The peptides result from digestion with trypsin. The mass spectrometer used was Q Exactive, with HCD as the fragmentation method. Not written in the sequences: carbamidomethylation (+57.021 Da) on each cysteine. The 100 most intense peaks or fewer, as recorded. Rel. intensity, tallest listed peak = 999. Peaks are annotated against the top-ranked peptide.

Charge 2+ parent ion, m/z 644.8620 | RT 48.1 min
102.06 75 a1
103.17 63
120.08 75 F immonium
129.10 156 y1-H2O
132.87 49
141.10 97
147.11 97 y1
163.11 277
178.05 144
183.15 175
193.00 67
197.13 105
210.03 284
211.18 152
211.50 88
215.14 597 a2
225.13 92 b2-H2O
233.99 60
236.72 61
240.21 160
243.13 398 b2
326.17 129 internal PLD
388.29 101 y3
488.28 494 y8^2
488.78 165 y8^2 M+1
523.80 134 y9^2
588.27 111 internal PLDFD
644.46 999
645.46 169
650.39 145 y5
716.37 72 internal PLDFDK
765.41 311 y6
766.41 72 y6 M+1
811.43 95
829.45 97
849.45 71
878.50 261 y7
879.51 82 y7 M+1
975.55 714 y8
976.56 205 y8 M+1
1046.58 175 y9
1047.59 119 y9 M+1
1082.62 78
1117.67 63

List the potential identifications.
ELAPLDFDKLK
Certainty: 99%

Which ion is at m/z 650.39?
m/z 650.39 is assigned as y5, that is, the last 5 residues (FDKLK), charge 1+.

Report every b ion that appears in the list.
b2.

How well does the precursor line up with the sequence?
A theoretical m/z of 644.8610 puts the error at +1.5 ppm.